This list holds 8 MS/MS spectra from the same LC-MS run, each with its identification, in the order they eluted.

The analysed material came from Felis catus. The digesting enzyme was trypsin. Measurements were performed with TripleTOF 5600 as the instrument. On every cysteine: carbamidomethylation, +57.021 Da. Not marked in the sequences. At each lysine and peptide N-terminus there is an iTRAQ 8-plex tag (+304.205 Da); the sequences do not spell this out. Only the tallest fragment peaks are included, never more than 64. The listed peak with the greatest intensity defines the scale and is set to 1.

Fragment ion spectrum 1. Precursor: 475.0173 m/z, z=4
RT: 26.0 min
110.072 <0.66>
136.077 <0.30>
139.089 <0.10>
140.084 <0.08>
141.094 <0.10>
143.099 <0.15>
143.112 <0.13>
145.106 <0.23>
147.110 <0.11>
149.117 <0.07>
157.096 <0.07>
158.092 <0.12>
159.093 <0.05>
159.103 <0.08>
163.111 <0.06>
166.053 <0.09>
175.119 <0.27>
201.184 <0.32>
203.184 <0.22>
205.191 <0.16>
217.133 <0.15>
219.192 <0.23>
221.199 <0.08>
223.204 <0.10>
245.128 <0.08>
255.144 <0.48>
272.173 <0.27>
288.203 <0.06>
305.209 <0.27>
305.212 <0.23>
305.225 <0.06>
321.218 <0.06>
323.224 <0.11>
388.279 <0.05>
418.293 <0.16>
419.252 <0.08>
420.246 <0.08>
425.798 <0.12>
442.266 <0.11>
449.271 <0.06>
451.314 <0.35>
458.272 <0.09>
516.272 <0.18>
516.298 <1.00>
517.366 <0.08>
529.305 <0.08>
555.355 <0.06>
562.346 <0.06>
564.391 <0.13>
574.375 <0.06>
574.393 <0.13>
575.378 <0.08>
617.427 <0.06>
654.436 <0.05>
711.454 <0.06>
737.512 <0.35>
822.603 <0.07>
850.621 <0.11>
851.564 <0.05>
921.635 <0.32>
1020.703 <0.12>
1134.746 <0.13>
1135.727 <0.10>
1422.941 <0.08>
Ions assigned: 175.119 = y1 +R, 272.173 = y2 +P, 458.272 = y4 +SV, 529.305 = y5 +A, 442.266 = b1 +H, 555.355 = b2 +L, 654.436 = b3 +V, 158.092 = y1-NH3, 255.144 = y2-NH3, 110.072 = H immonium, 136.077 = Y immonium, 305.212 = cleaved tag
Ranked matches: {"HLVSHYLDVASVPR": "near certain, 99%"}
Backbone bonds with an ion: 7 of 13 | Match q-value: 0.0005 | Taxon: Felis catus

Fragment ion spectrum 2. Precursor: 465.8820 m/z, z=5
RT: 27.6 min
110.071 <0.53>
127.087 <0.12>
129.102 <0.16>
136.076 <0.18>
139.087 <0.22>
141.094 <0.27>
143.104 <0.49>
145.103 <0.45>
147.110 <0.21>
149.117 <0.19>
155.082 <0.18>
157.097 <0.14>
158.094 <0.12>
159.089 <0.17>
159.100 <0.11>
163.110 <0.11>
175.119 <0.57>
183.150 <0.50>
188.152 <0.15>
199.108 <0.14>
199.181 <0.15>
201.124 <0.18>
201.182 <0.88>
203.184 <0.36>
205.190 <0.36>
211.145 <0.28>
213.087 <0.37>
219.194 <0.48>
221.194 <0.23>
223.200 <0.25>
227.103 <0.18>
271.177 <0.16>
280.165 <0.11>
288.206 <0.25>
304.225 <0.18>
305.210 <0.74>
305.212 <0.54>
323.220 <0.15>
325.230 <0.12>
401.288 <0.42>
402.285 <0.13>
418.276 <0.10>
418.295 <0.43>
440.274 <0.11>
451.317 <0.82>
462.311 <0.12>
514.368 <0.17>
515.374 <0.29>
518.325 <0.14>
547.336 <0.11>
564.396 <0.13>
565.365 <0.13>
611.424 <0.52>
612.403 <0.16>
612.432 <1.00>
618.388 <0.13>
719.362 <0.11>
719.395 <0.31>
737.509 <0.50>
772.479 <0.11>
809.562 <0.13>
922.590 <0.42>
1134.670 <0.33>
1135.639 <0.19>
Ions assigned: 451.317 = y1 +K, 564.396 = y2 +L, 418.295 = b1 +L, 547.336 = b2 +E, 305.212 = cleaved tag
Ranked matches: {"LEGDLKGPEVDLK": "very likely, 90%"}
Backbone bonds with an ion: 4 of 12 | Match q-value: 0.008 | Taxon: Felis catus

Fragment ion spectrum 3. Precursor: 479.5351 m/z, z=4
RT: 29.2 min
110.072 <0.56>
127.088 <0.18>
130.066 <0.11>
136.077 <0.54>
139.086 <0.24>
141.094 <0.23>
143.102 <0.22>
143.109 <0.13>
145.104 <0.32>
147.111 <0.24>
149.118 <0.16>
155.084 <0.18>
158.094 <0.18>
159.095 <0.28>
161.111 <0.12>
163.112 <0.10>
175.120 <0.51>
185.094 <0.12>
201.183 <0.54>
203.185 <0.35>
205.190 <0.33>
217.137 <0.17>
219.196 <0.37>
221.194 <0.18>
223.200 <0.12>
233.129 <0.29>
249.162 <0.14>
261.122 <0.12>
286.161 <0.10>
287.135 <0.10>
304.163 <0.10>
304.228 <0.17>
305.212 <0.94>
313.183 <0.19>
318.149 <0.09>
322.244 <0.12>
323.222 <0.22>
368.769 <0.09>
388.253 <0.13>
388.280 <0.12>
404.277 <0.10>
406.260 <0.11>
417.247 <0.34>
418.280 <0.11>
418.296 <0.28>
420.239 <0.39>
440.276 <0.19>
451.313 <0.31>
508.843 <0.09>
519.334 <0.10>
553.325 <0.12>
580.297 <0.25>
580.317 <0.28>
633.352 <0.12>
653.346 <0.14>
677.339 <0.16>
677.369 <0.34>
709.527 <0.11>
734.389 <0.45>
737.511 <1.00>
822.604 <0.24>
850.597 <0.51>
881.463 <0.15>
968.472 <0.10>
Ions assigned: 175.120 = y1 +R, 304.163 = y2 +E, 417.247 = y3 +L, 580.317 = y4 +Y, 677.369 = y5 +P, 734.389 = y6 +G, 881.463 = y7 +F, 968.472 = y8 +S, 737.511 = b1 +K, 850.597 = b2 +L, 158.094 = y1-NH3, 287.135 = y2-NH3, 508.843 = b4-H2O++, 709.527 = a1, 822.604 = a2, 318.149 = internal GPY, 136.077 = Y immonium, 305.212 = cleaved tag
Ranked matches: {"KLPSFGPYLER": "near certain, 99%"}
Backbone bonds with an ion: 10 of 10 | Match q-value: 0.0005 | Taxon: Felis catus

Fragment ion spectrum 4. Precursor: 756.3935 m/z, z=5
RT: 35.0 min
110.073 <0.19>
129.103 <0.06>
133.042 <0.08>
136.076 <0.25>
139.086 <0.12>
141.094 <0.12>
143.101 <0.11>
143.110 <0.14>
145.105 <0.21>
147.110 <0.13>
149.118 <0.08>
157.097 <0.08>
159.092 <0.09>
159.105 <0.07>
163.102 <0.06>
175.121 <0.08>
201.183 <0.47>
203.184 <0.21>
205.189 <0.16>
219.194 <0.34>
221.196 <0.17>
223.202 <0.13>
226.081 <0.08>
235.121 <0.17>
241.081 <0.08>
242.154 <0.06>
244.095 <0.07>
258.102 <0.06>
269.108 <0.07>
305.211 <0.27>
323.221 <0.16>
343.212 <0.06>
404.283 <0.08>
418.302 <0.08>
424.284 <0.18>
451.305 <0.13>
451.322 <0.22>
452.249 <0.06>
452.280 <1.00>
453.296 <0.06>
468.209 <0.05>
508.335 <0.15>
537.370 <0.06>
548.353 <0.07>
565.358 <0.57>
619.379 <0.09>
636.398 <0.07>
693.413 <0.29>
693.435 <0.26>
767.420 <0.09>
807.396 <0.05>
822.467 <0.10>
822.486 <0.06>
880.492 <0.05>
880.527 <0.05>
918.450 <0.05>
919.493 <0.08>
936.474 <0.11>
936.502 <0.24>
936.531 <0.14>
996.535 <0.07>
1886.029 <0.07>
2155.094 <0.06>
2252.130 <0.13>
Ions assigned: 451.322 = y1 +K, 508.335 = y2 +G, 636.398 = y3 +Q, 767.420 = y4 +M, 880.527 = y5 +L, 2155.094 = y13, 2252.130 = y14 +P, 452.280 = b1 +F, 565.358 = b2 +I, 693.413 = b3 +Q, 822.467 = b4 +E, 936.502 = b5 +N, 619.379 = y3-NH3, 919.493 = b5-NH3, 424.284 = a1, 537.370 = a2, 110.073 = H immonium, 133.042 = C(cam) immonium, 305.211 = cleaved tag
Ranked matches: {"FIQENIFGICPHMTEDNKDLMQGK": "very likely, 90%"}
Backbone bonds with an ion: 12 of 23 | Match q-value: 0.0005 | Taxon: Felis catus

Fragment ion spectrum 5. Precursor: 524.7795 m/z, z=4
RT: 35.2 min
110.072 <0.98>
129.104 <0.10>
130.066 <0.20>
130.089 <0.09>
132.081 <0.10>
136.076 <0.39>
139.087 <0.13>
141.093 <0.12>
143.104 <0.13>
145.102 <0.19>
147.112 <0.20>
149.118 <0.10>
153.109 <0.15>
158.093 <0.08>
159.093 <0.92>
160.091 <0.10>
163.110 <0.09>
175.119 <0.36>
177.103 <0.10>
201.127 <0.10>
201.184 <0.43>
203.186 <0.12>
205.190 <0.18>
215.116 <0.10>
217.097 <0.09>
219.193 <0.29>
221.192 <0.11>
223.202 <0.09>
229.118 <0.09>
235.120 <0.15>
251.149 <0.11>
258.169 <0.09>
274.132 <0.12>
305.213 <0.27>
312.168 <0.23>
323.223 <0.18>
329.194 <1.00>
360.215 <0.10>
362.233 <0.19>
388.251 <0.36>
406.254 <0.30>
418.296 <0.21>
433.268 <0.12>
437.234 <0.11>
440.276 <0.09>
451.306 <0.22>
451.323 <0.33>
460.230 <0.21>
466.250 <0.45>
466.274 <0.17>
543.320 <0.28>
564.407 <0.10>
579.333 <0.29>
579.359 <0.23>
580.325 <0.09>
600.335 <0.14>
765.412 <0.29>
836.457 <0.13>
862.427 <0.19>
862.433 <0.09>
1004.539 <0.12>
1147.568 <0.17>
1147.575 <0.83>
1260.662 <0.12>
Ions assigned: 175.119 = y1 +R, 329.194 = y3 +PG, 466.250 = y4 +H, 579.333 = y5 +L, 765.412 = y6 +W, 836.457 = y7 +A, 406.254 = b1 +T, 543.320 = b2 +H, 600.335 = b3 +G, 862.433 = b5 +FD, 460.230 = b6++ +G, 1147.568 = b8 +LD, 1260.662 = b9 +L, 158.093 = y1-NH3, 215.116 = y2-NH3, 312.168 = y3-NH3, 580.325 = y10-H2O++, 229.118 = internal LD, 235.120 = internal HP, 251.149 = internal LH, 110.072 = H immonium, 159.093 = W immonium, 305.213 = cleaved tag
Ranked matches: {"THGFDGLDLAWLHPGR": "near certain, 99%"}
Backbone bonds with an ion: 12 of 15 | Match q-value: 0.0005 | Taxon: Felis catus

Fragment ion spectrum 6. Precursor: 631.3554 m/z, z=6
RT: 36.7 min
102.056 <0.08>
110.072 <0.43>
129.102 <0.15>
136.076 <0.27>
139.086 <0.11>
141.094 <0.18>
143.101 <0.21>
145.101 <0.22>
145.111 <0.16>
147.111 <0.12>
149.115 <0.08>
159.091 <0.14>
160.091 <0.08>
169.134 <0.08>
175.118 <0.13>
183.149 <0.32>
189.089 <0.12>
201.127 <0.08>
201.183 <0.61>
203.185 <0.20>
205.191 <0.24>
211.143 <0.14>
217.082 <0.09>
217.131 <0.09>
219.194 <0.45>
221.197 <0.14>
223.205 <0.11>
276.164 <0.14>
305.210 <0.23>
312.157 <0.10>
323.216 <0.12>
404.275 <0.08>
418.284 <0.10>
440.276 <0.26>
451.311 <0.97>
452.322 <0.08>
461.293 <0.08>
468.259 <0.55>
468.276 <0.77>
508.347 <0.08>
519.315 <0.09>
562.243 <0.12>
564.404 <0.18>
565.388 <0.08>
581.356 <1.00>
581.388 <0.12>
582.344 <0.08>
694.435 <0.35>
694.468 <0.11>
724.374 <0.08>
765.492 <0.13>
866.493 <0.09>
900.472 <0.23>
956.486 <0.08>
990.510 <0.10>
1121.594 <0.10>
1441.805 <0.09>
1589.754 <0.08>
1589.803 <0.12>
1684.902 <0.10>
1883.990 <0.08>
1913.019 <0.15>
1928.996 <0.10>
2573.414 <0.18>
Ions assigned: 451.311 = y1 +K, 564.404 = y2 +I, 2573.414 = y19, 468.276 = b1 +Y, 581.356 = b2 +L, 694.435 = b3 +I, 765.492 = b4 +A, 440.276 = a1, 110.072 = H immonium, 136.076 = Y immonium, 159.091 = W immonium, 305.210 = cleaved tag
Ranked matches: {"YLIATSEQPIAALHRDEWLRPEDLPIK": "very likely, 90%"}
Backbone bonds with an ion: 7 of 26 | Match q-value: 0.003 | Taxon: Felis catus

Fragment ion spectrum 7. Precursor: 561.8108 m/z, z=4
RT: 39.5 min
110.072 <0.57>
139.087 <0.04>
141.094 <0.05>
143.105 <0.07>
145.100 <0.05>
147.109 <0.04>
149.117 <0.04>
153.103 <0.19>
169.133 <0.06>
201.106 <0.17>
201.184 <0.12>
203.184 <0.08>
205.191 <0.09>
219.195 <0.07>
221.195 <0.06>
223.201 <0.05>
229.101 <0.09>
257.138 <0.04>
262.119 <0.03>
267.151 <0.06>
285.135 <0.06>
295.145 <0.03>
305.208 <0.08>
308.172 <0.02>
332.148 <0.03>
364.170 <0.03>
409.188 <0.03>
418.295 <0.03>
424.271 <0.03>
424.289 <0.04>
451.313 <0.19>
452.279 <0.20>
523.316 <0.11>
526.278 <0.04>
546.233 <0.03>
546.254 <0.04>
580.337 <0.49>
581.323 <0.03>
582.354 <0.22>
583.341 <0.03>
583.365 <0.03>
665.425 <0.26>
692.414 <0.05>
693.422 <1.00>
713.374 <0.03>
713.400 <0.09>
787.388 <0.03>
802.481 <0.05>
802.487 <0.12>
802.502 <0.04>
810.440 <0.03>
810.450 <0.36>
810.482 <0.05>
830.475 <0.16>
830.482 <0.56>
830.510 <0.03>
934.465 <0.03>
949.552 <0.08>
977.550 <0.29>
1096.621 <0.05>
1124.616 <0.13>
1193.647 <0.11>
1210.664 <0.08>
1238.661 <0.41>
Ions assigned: 451.313 = y1 +K, 582.354 = y2 +M, 713.400 = y3 +M, 810.450 = y4 +P, 452.279 = b1 +F, 523.316 = b2 +A, 580.337 = b3 +G, 693.422 = b4 +L, 830.482 = b5 +H, 977.550 = b6 +F, 1124.616 = b7 +F, 1238.661 = b8 +N, 424.289 = a1, 665.425 = a4, 802.487 = a5, 949.552 = a6, 1096.621 = a7, 1210.664 = a8, 201.106 = internal PM-CO, 229.101 = internal PM, 257.138 = internal HF-CO, 262.119 = internal FN, 267.151 = internal FF-CO, 285.135 = internal HF, 295.145 = internal FF, 308.172 = internal GLH, 409.188 = internal FFN, 110.072 = H immonium
Ranked matches: {"FAGLHFFNPVPMMK": "near certain, 99%"}
Backbone bonds with an ion: 12 of 13 | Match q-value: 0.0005 | Taxon: Felis catus

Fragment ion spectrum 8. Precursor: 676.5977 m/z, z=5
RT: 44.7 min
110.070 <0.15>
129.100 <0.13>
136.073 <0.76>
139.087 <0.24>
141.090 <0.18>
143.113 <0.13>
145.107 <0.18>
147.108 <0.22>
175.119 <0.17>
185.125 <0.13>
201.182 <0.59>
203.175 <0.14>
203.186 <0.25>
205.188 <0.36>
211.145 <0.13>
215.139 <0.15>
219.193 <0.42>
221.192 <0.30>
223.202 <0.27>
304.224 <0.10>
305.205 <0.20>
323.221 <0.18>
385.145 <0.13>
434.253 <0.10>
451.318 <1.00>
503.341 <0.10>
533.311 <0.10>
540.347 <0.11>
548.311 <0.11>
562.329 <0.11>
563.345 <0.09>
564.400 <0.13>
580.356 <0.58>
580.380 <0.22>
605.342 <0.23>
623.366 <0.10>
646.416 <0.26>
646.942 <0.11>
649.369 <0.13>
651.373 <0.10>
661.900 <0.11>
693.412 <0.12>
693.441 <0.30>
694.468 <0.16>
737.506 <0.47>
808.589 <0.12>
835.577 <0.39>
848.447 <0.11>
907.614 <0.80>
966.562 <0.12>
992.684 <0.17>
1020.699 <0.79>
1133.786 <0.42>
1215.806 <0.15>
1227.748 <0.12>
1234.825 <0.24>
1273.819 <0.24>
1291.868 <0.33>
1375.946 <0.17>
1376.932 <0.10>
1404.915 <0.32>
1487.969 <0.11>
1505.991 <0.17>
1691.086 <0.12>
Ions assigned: 451.318 = y1 +K, 580.356 = y2 +E, 693.441 = y3 +L, 737.506 = b1 +K, 907.614 = b3 +VA, 1020.699 = b4 +L, 1133.786 = b5 +I, 1234.825 = b6 +T, 1291.868 = b7 +G, 1404.915 = b8 +I, 1505.991 = b9 +T, 1691.086 = b11 +GQ, 563.345 = y2-NH3, 533.311 = y6-NH3++, 694.468 = b8-NH3++, 1487.969 = b9-H2O, 966.562 = b14-H2O++, 808.589 = a2, 1376.932 = a8, 215.139 = internal IT, 136.073 = Y immonium
Ranked matches: {"KVALITGITGQDGSYLAEFLLEK": "near certain, 99%"}
Backbone bonds with an ion: 12 of 22 | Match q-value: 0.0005 | Taxon: Felis catus